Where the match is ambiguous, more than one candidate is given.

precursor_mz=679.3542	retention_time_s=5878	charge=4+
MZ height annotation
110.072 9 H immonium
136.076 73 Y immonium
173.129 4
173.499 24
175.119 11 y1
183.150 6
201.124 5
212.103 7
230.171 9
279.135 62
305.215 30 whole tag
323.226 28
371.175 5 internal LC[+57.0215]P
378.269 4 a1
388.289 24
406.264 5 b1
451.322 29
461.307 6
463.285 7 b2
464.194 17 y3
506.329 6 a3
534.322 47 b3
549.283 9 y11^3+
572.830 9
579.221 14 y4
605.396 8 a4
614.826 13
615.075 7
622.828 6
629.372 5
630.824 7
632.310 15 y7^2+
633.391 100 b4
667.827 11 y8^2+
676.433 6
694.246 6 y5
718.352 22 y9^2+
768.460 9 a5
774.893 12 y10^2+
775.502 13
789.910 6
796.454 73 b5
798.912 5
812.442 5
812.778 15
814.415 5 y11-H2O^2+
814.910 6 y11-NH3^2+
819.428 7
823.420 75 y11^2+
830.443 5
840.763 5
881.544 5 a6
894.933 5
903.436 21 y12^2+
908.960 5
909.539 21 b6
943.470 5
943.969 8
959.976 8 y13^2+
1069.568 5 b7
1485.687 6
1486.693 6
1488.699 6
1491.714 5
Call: [+304.2071]-TGAVYLC[+57.0215]PLTAHK[+304.2071]DDC[+57.0215]ER [0.99]
Chemical formula: C104[13C]14H190N28[15N]4O36S2
Matched intensity: 64%
Protein: Integrin alpha-3 (Itga3, Q62470)
Protein positions: 88-105
Species: Mus musculus
Observed mass: 2713.388 Da
Stretches of unproven order: H12-K13, C16-E17

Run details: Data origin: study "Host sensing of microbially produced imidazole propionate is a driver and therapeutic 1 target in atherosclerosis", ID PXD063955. Derived from Mus musculus. Protease: trypsin. Instrument and fragmentation method: Orbitrap Fusion, HCD.